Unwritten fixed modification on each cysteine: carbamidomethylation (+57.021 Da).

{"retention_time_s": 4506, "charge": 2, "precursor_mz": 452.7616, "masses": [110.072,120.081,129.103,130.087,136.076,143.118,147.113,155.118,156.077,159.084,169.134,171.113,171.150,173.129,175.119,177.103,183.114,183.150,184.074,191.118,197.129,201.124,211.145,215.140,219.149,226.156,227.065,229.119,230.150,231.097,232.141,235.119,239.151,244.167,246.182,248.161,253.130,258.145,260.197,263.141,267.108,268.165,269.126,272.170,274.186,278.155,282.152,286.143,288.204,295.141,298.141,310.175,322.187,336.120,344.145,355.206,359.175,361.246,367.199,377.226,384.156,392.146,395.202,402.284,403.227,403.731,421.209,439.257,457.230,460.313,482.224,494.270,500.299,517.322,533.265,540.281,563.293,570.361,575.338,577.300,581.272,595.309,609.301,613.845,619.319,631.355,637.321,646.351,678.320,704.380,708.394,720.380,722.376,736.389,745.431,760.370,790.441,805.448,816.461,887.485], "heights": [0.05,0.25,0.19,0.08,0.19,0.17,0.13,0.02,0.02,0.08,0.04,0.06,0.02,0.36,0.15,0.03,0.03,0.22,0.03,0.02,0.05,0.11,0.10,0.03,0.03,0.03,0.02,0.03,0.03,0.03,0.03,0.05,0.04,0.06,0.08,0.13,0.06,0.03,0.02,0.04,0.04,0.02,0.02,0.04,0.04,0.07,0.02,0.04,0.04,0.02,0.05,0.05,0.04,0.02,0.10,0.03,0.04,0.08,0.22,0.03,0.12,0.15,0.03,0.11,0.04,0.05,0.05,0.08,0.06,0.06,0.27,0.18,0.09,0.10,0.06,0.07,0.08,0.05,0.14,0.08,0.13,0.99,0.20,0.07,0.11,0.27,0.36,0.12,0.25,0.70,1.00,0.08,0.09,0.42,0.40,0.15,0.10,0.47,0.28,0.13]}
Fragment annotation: 147.113: y1 | 310.175: y2 | 367.199: y3 | 482.224: y4 | 595.309: y5 | 708.394: y6 | 805.448: y7 | 403.227: y7++ | 197.129: b2 | 129.103: y1-H2O | 130.087: y1-NH3 | 577.300: y5-H2O | 169.134: a2 | 286.143: int LDG | 336.120: int DGY | 439.257: int PILD | 136.076: Y immonium
Proposed sequence: VPILDGYK - high
Precursor error: +2.3 ppm | Intensity explained: 32% | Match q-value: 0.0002 | Protein match: G1 to S phase transition protein, putative (BN1205_011620, B9QIG0)

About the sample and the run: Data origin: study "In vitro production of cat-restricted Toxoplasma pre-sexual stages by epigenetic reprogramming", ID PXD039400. Organisms in this study: Homo sapiens and Toxoplasma gondii RH. Experimental condition: strain: RH AP2XII-1 mAID / AP2XI-2 mAID; material: infected human foreskin fibroblast cells; genotype: AP2XII-1 and AP2XI-2 conditional double knockdown (auxin-inducible degron); treatment: indole-3-acetic acid (AP2 depletion); time: 48 h; medium: DMEM with 10% fetal bovine serum. The protease used was trypsin. Spectra were acquired on Q Exactive HF.